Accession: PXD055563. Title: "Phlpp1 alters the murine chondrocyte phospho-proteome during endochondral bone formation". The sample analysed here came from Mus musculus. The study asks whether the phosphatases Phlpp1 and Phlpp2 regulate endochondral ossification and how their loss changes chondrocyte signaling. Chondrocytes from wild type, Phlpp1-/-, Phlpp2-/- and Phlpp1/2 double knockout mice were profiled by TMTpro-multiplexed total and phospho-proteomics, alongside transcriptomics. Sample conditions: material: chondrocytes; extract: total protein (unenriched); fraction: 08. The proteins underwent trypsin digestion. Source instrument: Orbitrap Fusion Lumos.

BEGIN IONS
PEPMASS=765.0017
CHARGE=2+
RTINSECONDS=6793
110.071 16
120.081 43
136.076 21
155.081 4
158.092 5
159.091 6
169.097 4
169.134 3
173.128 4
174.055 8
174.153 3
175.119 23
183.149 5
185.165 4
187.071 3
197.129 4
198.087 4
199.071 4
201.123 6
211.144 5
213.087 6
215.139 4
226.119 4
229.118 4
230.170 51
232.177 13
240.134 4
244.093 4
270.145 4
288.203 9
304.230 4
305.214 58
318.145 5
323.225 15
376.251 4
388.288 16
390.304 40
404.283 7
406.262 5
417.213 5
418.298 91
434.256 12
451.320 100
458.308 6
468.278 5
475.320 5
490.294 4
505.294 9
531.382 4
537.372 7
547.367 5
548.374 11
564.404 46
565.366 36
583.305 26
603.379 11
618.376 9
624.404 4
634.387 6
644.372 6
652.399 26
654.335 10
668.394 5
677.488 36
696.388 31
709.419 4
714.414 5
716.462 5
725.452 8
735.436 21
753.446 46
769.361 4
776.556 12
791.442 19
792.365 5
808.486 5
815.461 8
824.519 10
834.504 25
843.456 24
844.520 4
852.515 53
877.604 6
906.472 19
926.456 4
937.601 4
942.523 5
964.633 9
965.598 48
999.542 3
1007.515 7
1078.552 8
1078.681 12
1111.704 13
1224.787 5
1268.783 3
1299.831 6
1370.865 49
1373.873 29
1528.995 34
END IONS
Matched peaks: 120.081 = imm(F), 173.128 = int TV-CO, 201.123 = int TV, 305.214 = cleaved tag, 390.304 = a1, 418.298 = b1, 451.320 = y1, 537.372 = a2, 564.404 = y2, 565.366 = b2, 624.404 = a3, 634.387 = b3-H2O, 652.399 = b3, 677.488 = y3, 725.452 = a4, 735.436 = b4-H2O, 753.446 = b4, 776.556 = y4, 824.519 = a5, 834.504 = b5-H2O, 852.515 = b5, 877.604 = y5, 937.601 = a6, 964.633 = y6, 965.598 = b6, 1078.681 = b7, 1111.704 = y7, 1528.995 = p
Leading candidate: (tmtpro)-LFSTVLLK(tmtpro)
Certainty: very strong
PTMs: a TMTpro tag on the N-terminus and a TMTpro tag on K8
Chemical formula: C61[13C]14H127N11[15N]4O17
Calculated monoisotopic mass: 1527.9885 Da
Explained intensity: 55%
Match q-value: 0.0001
Protein match: FAT atypical cadherin 1 (Fat1, A0A1L1SQU7)
Position in protein: 908-915
Taxon: Mus musculus
Residues whose order the peaks leave open: none